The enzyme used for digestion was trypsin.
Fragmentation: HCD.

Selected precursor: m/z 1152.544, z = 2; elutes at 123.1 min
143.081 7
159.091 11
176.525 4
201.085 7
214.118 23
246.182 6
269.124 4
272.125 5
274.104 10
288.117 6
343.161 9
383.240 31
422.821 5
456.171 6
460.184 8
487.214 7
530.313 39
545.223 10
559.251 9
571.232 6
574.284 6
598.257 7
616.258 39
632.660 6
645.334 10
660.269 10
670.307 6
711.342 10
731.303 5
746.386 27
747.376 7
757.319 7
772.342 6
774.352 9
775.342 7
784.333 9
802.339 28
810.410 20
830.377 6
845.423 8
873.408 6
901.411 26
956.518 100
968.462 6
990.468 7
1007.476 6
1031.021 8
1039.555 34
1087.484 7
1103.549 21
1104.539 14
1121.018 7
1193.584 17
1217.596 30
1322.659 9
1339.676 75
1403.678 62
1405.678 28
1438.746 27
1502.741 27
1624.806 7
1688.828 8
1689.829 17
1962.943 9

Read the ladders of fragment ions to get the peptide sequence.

Precursor (2+) at m/z 1152.544: neutral mass 2303.073 Da.

y series from the C-terminal end, starting value H2O + H+ (19.018):
y2 246.182: +227.164 = a gap that could be K + V
y3 383.240: +137.058 = H
y4 530.313: +147.073 = F
y5 645.334: +115.021 = D
y6 746.386: +101.052 = T
y8 956.518: +210.132 = a gap that could be L/I + P
y9 1103.549: +147.031 = M(+15.99)
y10 1217.596: +114.047 = N
y11 1403.678: +186.082 = W
y12 1502.741: +99.063 = V
y13 1688.828: +186.087 = W
The gap from the last y ion to the whole peptide (MH+) is 615.25, which corresponds to an unread stretch

b series, reading in from the N-terminus, initial value a proton (1.007):
b2 143.081: +142.074 = a mass that would fit A + A
b3 214.118: +71.037 = A
b4 343.161: +129.043 = E
b6 487.214: +144.053 = a gap that could be G + S
b7 616.258: +129.044 = E
b8 802.339: +186.081 = W
b9 901.411: +99.072 = V
b10 1087.484: +186.073 = W

What the steps support is (142.074 Da)AE(144.053 Da)EWVWNM[Oxidation](210.132 Da)TDFH(227.164 Da); they leave the rest open.

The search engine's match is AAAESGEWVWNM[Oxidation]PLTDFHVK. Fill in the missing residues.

AA accounts for the 142.074 gap (calc. 142.074).
SG accounts for the 144.053 gap (calc. 144.053).
PL accounts for the 210.132 gap (calc. 210.137).
VK accounts for the 227.164 gap (calc. 227.163).
Its calculated mass is 2303.068 Da, and the precursor gives 2303.073.

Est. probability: 99%
Matched peaks:
956.518  y8
1339.676  y11-64
1403.678  y11
616.258  b7
530.313  y4
1039.555  y9-64
383.240  y3
1217.596  y10
802.339  b8
746.386  y6
1502.741  y12
1438.746  y12-64
901.411  b9
214.118  b3
1103.549  y9
159.091  immonium W
645.334  y5
711.342  internal PLTDFH
274.104  internal ESG
343.161  b4
784.333  b8-18
460.184  internal SGEW
1688.828  y13
487.214  b6
1087.484  b10
143.081  b2
201.085  internal AE
246.182  y2
574.284  internal PLTDF
873.408  a9
288.117  internal AES
272.125  internal AAE